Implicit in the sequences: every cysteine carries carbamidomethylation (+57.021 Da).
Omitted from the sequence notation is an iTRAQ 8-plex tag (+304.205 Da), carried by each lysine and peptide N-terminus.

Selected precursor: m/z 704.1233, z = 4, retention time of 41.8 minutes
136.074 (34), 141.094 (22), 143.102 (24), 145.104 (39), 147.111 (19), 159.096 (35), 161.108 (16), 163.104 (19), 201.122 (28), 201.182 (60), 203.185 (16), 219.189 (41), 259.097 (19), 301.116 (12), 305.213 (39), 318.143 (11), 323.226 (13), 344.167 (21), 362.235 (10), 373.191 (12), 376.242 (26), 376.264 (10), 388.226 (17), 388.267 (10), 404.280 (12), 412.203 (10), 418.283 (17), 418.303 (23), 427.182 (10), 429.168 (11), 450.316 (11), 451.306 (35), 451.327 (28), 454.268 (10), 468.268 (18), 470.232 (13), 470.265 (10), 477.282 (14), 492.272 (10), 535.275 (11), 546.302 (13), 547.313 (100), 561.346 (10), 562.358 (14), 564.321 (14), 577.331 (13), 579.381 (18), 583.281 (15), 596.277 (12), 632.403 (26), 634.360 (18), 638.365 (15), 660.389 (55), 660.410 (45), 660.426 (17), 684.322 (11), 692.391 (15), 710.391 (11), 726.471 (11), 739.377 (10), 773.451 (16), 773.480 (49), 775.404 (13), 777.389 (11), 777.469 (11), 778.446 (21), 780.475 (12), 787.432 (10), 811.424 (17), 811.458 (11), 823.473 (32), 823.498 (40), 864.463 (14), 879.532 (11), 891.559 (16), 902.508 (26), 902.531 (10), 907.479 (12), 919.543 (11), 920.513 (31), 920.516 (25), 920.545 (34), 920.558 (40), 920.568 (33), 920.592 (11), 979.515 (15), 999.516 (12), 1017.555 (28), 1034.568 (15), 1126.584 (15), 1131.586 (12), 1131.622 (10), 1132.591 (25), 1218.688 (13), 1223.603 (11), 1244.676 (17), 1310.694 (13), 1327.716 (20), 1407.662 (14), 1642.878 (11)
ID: AGNLIEDNITVSTFNPPFQK [high, 99%]
PTMs: only the fixed ones; Elemental formula: C113[13C]14H201N31[15N]2O38; Calculated mass: 2812.5221 Da; Intensity explained: 25%; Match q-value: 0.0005; Organism: Arachis hypogaea; Observed mass: 2812.464 Da
Peaks accounted for: 547.313 [b3], 660.389 [b4], 773.480 [b5], 823.498 [y4], 305.213 [whole tag], 920.545 [y5], 451.327 [y1], 1017.555 [b7], 632.403 [a4], 1327.716 [b10-H2O], 579.381 [y2], 1244.676 [b9], 562.358 [y2-NH3], 1131.586 [b8], 902.531 [b6]

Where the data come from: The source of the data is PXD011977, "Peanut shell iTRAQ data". Sample: Arachis hypogaea. Conditions of this sample: run type: fraction series; material: shell; extract: high-pH reversed-phase peptide fraction; itraq channels: mixed treatment conditions. Enzyme used for proteolysis: trypsin. The mass spectrometer was TripleTOF 5600.